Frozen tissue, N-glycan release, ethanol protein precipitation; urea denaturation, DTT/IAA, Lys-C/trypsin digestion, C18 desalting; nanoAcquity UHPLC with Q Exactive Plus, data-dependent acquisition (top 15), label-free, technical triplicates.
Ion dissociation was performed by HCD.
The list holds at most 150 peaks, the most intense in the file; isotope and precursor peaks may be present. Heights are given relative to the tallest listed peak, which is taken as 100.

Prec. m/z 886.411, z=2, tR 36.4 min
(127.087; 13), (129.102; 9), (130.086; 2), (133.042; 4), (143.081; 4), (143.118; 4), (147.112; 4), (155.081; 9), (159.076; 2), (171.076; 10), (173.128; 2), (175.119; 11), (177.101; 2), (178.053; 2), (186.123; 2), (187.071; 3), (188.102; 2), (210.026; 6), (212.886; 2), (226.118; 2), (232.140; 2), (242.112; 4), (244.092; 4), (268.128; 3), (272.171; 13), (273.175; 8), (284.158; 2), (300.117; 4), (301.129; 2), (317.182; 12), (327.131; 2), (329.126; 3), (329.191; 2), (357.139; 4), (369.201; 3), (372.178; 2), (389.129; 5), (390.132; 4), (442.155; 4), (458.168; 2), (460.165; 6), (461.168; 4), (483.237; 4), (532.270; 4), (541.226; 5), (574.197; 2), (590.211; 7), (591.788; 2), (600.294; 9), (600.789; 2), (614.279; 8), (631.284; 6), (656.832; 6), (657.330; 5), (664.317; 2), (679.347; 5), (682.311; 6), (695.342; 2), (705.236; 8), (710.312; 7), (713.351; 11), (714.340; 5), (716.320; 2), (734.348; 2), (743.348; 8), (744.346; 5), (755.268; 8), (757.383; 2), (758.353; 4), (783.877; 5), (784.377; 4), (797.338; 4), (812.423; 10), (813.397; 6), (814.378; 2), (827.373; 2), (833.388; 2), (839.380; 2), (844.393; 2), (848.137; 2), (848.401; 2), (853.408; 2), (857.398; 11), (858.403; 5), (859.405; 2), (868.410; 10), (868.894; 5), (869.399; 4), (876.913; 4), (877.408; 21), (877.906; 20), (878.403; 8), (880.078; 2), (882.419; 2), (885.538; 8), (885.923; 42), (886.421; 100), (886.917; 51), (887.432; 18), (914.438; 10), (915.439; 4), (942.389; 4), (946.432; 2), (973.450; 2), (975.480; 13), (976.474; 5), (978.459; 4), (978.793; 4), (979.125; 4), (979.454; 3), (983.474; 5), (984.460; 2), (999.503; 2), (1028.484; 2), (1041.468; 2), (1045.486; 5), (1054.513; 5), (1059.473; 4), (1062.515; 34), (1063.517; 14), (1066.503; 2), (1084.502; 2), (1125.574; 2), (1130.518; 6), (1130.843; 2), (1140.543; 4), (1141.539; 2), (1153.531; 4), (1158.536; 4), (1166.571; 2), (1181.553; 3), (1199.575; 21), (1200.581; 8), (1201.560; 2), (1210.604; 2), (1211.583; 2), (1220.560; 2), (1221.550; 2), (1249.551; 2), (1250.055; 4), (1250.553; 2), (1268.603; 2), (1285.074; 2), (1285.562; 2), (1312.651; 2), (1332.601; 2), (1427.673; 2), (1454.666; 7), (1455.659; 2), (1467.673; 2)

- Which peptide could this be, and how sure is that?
  ENTDLHSYVVMNHGR 99%

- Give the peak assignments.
  1062.515 [y9], 877.408 [parent-H2O^2], 1199.575 [y10], 877.906 [parent-H2O^2 M+1], 1063.517 [y9 M+1], 975.480 [y8], 713.351 [y6], 175.119 [y1], 812.423 [y7], 600.294 [y10^2], 614.279 [y5], 1200.581 [y10 M+1], 878.403 [parent-H2O^2 M+2], 710.312 [b6], 656.832 [y11^2], 682.311 [a6], 460.165 [b4], 1045.486 [y9-NH3], 657.330 [y11^2 M+1], 714.340 [y12^2], 483.237 [y4], 1140.543 [b10-H2O], 797.338 [b7], 1059.473 [b9], 942.389 [b8-H2O], 442.155 [b4-H2O], 244.092 [b2], 1158.536 [b10], 1181.553 [y10-H2O], 369.201 [y3], 1312.651 [y11], 327.131 [b3-H2O], 232.140 [y2], 1427.673 [y12], 1141.539 [b10-H2O M+1], 591.788 [y10-NH3^2], 1041.468 [b9-H2O]